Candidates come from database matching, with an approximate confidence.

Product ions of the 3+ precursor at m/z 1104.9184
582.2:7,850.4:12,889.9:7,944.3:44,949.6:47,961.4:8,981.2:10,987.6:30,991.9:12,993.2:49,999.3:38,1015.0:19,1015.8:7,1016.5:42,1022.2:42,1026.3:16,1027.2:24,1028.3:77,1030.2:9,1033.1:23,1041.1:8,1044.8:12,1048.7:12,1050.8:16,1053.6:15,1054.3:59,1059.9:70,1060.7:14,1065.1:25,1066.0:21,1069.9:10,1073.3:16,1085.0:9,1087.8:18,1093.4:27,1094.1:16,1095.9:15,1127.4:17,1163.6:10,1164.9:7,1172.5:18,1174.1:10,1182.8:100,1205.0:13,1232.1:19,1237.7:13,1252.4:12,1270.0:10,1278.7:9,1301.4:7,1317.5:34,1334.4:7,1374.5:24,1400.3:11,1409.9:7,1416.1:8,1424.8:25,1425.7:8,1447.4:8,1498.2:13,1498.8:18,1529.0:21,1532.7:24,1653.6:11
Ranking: {"KQPGVLQVVPSQTYQLHGPGAGTGTMNTFSLV": "90%"}
Modified residues: none
Formula: C147H234N40O45S
Theoretical neutral mass: 3311.6972 Da
Error: +10.9 ppm
Explained intensity: 39%
Bonds covered: 12 of 31
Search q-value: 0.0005
Protein: Os05g0432700 protein (Os05g0432700, A0A0P0WMW0)
Protein's organism: Oryza sativa
Residues whose order the peaks leave open: K1-Q2, P3-V8, P10-H17, P19-A21, G22-T23, G24-M26, L31-V32
Annotated peaks:
m/z 1127.4: y11
m/z 1409.9: y15
m/z 1182.8: y23++
m/z 1232.1: y24++ +V
m/z 1529.0: y30++
m/z 850.4: b8
m/z 949.6: b9 +V
m/z 981.2: b18++
m/z 1094.1: b21++ +PGA
m/z 1172.5: b23++ +GT
m/z 1317.5: b26++ +GTM
m/z 1374.5: b27++ +N
m/z 1424.8: b28++ +T
m/z 1498.2: b29++ +F
m/z 999.3: b29+++
m/z 1028.3: b30+++ +S
m/z 1237.7: y13-H2O
m/z 1163.6: b23-H2O++
m/z 1532.7: b30-H2O++

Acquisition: Organism: Oryza sativa. Sample details: material: undifferentiated cultured cells; extract: tryptic digest; fraction: IEF fraction 5. Proteolytic enzyme: trypsin. Data acquired on LTQ Orbitrap. Expect fragment mass errors of up to 0.5 m/z.